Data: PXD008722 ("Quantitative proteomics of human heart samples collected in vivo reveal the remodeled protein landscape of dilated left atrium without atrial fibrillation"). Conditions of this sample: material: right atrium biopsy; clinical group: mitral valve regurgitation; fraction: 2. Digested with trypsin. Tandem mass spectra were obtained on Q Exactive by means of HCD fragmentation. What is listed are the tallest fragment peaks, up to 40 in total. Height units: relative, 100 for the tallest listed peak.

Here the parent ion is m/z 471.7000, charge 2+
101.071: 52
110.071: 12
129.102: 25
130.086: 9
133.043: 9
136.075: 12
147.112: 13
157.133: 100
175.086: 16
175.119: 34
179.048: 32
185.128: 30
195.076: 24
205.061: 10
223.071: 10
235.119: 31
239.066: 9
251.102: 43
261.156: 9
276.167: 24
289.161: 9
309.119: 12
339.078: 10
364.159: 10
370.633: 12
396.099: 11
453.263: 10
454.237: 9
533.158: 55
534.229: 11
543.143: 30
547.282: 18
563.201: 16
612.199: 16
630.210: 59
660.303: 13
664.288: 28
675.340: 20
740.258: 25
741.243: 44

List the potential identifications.
ALQPHGC(+57.02)C(+57.02)
ID confidence: confident, 99%

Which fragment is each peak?
157.13 (a2), 630.21 (y5), 533.16 (y4), 101.07 (immonium Q), 741.24 (y6-NH3), 179.05 (y1), 185.13 (b2), 110.07 (immonium H), 396.10 (y3), 339.08 (y2), 133.04 (immonium C(cam))